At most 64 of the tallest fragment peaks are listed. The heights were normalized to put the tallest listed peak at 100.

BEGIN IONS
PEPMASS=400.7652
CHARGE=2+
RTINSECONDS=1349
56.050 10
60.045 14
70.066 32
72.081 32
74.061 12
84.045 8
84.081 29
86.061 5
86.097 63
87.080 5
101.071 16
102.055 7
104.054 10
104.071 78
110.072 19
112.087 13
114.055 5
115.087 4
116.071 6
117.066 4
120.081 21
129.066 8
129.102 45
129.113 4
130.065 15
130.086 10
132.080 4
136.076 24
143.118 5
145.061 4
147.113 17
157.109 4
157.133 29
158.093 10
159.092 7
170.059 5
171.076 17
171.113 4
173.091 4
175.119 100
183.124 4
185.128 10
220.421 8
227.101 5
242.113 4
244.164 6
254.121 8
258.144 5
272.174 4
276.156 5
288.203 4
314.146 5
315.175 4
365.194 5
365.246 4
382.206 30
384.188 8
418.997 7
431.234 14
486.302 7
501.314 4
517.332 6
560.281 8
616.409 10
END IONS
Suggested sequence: ALVLKEK
Assignment confidence: 95%
Elemental formula: C37H69N9O10; Calculated monoisotopic mass: 799.5167 Da; Precursor error: -1.1 ppm; Order taken from the database: L4-K5
Marked peaks: 72.08: imm. V, 84.05: imm. E-H2O, 84.08: imm. K-NH3, 86.10: imm. L/I, 102.06: imm. E, 129.10: y1-H2O+, 130.09: y1-NH3+, 147.11: y1+, 157.13: a2+, 185.13: b2+, 258.14: y2-H2O+, 276.16: y2+, 365.25: y6++, 517.33: y4+, 616.41: y5+

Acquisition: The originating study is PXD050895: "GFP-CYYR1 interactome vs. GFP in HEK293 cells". Material from Homo sapiens was analysed. Protease: trypsin. The spectra come from Q Exactive HF-X, and fragmentation was by HCD.